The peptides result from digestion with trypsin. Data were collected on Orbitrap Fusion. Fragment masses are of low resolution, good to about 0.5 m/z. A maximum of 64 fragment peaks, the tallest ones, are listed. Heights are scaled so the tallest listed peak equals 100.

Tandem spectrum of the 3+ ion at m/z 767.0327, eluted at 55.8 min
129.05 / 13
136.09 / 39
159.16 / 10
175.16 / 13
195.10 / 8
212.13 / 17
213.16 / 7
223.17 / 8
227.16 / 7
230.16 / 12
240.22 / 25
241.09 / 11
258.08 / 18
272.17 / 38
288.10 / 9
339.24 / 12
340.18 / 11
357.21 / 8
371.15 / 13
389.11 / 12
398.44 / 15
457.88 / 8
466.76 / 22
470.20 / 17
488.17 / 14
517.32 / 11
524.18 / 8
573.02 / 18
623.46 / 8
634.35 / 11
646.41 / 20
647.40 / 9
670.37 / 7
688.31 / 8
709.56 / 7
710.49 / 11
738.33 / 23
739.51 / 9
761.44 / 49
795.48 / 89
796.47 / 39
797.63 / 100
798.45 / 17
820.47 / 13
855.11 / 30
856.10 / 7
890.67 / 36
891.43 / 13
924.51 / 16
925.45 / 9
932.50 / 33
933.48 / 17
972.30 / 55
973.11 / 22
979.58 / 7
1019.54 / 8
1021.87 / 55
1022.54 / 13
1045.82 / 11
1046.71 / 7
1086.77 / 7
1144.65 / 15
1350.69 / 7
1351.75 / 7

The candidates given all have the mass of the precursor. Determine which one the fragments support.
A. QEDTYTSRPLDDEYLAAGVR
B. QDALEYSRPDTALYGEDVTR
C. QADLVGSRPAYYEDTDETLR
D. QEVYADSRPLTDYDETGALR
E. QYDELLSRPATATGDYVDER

Which one? D, QEVYADSRPLTDYDETGALR.

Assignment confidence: 0.99
Peak assignments: Imm-Y (136.09), y1 (175.16), a2 (230.16), b2-H2O (240.22), b2 (258.08), y2 (288.10), b3-H2O (339.24), b3 (357.21), y4-H2O (398.44), y5 (517.32), b9^2 (524.18), y6 (646.41), y6 isotope (647.40), y7 (761.44), y14^2 (797.63), y15^2 (855.11), y16^2 (890.67), y8 (924.51), y8 isotope (925.45), b8-NH3 (932.50), b8-NH3 isotope (933.48), y17^2 (972.30), y18^2 (1021.87), y9-NH3 (1022.54), y12 (1350.69), y12 isotope (1351.75)